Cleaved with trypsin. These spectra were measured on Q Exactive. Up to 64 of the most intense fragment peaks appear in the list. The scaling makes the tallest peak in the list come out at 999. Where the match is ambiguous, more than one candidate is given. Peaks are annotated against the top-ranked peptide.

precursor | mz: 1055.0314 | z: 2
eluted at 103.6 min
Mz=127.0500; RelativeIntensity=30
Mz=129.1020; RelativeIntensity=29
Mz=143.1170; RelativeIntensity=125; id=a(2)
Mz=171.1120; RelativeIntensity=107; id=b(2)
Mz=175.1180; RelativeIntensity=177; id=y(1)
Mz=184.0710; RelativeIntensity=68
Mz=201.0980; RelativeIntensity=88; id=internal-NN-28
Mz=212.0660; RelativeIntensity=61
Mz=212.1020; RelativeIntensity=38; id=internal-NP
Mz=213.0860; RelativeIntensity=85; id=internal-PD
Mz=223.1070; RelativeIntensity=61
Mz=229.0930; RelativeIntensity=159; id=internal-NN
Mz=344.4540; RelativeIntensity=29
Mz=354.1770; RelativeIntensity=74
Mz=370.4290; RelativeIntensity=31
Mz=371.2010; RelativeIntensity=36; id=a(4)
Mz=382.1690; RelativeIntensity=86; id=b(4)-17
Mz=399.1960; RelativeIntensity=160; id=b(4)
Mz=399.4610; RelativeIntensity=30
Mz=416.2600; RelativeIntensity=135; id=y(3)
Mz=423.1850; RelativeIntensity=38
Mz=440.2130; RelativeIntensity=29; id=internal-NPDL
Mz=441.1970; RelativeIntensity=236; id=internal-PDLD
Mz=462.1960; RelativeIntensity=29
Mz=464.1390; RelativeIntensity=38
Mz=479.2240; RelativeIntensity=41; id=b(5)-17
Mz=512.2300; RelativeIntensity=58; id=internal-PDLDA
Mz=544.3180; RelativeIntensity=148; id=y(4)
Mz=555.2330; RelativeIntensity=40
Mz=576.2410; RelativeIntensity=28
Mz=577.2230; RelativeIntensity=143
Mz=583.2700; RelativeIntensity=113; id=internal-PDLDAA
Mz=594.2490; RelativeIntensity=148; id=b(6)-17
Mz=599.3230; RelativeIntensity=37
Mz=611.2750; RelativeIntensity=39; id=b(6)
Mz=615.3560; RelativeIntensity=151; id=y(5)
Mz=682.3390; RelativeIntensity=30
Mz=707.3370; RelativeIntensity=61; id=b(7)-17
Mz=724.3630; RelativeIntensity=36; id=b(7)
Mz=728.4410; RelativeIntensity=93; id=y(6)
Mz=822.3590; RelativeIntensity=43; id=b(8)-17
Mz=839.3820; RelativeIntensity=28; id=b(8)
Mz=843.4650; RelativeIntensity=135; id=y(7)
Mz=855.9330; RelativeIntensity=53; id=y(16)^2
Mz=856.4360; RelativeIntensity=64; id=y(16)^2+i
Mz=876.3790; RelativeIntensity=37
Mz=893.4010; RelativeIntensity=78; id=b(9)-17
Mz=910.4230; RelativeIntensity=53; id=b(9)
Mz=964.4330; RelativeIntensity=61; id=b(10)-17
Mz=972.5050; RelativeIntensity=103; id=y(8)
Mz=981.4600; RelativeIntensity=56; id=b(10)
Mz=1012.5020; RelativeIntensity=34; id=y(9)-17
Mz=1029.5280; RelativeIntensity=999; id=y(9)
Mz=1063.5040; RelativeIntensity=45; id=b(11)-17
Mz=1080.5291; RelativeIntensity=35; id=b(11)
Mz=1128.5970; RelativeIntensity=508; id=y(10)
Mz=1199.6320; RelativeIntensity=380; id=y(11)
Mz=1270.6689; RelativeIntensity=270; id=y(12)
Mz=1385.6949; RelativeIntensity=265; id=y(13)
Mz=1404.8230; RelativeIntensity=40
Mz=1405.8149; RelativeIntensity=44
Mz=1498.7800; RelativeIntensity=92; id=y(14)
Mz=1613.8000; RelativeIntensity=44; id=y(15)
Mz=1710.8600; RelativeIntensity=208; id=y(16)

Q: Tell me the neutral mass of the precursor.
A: 2108.048 Da, calculated as (m/z − 1.00728) × 2.

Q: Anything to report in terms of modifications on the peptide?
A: No reportable modification.

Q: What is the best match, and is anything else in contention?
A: GLNNPDLDAAVGEDLAQQLR
Posterior probability: 0.99

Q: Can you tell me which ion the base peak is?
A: What appears at m/z 1029.5280 is y(9), namely the last 9 residues (GEDLAQQLR), charge 1+.

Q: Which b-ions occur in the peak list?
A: b2, b4, b6, b7, b8, b9, b10 and b11.

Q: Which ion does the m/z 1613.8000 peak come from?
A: Ion: y(15). m/z: 1613.8000. Corresponds to the last 15 residues (DLDAAVGEDLAQQLR), charge 1+.

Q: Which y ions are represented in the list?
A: y1, y3, y4, y5, y6, y7, y8, y9, y10, y11, y12, y13, y14, y15 and y16.